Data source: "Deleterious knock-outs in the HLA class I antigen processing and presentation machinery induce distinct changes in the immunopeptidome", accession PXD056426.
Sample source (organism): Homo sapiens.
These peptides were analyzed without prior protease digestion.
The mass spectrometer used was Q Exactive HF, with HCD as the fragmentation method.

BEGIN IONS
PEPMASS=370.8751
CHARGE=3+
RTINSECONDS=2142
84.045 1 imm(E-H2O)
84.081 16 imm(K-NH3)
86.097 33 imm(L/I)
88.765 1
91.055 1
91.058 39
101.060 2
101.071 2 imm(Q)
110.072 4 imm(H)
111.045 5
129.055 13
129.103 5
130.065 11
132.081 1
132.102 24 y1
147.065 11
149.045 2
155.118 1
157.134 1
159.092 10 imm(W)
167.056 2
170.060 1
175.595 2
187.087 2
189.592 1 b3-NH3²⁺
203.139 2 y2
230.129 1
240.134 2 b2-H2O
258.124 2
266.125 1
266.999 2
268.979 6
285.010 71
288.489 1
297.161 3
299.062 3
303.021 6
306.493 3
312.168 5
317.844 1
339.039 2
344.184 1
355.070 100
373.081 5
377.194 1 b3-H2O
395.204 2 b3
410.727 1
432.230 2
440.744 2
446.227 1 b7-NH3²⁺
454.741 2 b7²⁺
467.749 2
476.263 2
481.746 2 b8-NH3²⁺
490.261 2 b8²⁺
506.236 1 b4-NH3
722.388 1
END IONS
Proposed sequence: KEHQKAWAL
Match probability: 99%
Formula: C51H79N15O13; Monoisotopic mass: 1109.5982 Da; Precursor mass error: +4.8 ppm; Share of listed intensity explained: 25%; Bond coverage: 3 of 8; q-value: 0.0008; Observed mass: 1109.603 Da